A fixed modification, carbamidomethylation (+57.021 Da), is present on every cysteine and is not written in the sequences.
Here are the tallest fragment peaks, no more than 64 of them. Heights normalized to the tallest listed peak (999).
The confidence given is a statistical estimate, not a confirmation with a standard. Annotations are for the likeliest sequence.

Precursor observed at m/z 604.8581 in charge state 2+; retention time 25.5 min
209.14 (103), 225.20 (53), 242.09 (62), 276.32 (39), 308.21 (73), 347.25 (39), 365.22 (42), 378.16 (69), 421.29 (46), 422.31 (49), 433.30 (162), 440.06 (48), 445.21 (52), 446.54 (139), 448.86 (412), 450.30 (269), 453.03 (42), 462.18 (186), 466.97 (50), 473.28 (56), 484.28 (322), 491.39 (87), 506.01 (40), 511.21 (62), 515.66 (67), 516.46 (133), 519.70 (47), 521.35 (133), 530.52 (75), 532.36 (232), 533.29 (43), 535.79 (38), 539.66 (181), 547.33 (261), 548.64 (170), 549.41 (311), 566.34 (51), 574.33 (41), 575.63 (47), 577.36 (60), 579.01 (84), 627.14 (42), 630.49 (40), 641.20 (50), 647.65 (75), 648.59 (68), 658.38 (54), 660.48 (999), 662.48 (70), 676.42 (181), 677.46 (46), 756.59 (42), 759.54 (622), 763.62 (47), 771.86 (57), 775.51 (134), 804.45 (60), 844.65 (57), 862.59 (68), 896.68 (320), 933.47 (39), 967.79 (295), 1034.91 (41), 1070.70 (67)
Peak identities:
276.32  y2
347.25  y3
446.54  y4
547.33  y5
660.48  y6
759.54  y7
896.68  y8
448.86  y8^2+
967.79  y9
484.28  y9^2+
548.64  y10^2+
450.30  b4
549.41  b5
662.48  b6
763.62  b7
862.59  b8
225.20  b2-17
433.30  b4-17
532.36  b5-17
844.65  b8-18
422.31  a4
521.35  a5
533.29  b5-17 isotope
Candidate: LQAHVLTVATR, probability 99%
Mods: none
Elemental formula: C53H93N17O15
Calculated mass: 1207.7037 Da
Precursor error: -1.7 ppm
Intensity explained: 64%
Bond coverage: 9 of 10
Protein match: Uncharacterized protein (MXAN_4181, Q1D4R7)
Location: 541-551
Neutral mass: 1207.702 Da
Order not shown by the fragments: T10-R11

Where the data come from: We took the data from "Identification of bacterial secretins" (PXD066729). The study identifies the proteins forming slime-secreting nozzle structures in gliding myxobacteria and cyanobacteria. Nozzle-enriched fractions from cell envelopes of Myxococcus xanthus and several filamentous cyanobacteria were purified by density gradients and analysed by mass spectrometry to identify PilQ/GspD family secretins. Sample details: material: cell envelope. Proteolysis was carried out with trypsin. Recorded with CID fragmentation (instrument: LTQ Orbitrap Elite). Expect fragment mass errors of up to 0.5 m/z.